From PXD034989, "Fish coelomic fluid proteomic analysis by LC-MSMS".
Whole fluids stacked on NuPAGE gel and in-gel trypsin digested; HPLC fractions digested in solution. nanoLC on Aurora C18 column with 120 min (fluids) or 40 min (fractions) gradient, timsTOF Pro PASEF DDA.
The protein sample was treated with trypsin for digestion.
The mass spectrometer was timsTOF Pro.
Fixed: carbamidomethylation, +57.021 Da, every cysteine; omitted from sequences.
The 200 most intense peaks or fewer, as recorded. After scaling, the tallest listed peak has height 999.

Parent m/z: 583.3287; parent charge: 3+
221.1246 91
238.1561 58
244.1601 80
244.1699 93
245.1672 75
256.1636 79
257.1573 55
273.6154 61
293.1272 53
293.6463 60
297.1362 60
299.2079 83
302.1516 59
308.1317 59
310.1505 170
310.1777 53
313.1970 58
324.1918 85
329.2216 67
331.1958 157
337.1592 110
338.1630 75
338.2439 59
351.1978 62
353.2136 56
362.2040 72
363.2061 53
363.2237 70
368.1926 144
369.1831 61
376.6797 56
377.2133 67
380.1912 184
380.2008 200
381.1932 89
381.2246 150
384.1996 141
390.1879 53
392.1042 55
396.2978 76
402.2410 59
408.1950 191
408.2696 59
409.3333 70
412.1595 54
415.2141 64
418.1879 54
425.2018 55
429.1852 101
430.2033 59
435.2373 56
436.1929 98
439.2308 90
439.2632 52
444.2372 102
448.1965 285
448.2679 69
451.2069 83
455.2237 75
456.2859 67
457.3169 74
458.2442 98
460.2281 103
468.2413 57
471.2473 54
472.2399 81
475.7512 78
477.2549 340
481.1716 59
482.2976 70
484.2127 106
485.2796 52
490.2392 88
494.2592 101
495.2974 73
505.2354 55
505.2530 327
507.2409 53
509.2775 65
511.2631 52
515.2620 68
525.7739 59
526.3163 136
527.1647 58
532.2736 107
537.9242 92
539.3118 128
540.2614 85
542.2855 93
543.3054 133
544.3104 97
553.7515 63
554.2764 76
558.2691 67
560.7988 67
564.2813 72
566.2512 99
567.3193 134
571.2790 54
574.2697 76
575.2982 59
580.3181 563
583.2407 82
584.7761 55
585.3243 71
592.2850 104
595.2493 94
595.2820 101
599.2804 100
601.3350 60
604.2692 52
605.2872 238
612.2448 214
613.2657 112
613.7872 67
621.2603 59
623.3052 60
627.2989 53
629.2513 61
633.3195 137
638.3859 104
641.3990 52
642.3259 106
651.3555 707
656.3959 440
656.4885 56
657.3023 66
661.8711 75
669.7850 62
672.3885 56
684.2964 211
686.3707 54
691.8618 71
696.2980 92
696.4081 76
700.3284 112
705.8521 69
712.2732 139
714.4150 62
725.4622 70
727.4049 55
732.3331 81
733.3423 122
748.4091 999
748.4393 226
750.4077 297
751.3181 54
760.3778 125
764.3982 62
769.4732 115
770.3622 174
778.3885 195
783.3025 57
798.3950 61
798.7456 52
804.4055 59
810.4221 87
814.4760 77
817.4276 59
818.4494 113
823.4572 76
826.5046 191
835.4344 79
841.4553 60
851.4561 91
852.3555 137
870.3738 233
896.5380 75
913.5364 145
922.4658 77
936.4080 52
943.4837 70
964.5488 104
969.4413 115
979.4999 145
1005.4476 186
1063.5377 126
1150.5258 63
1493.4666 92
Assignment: LKVDLSLGSSPAAQHPK
Conf.: confident, 99%
Other candidates: n/a
Modifications: none; Chemical formula: C77H130N22O24; Monoisotopic mass: 1746.9628 Da; Share of listed intensity explained: 25%; Neutral mass: 1746.964 Da
Fragment ions: 244.1699 [y2 +PK], 381.2246 [y3 +H], 509.2775 [y4 +Q], 580.3181 [y5 +A], 651.3555 [y6 +A], 748.4091 [y7 +P], 835.4344 [y8 +S], 922.4658 [y9 +S], 979.4999 [y10 +G], 456.2859 [b4], 656.3959 [b6 +LS], 769.4732 [b7 +L], 826.5046 [b8 +G], 913.5364 [b9 +S], 817.4276 [y8-18], 638.3859 [b6-18], 448.2679 [b9-18(2+)], 337.1592 [int AQH], 368.1926 [int PAAQ], 408.1950 [int AAQH], 505.2530 [int PAAQH]
Likely also present: THASSEAWVHFYPSK/3 at m/z 582.95, with 310.1505 [b3], 331.1958 [y3], 484.2127 [b5], 494.2592 [y4], 684.2964 [b7], 778.3885 [y6], 870.3738 [b8], 969.4413 [b9], 1063.5377 [y8]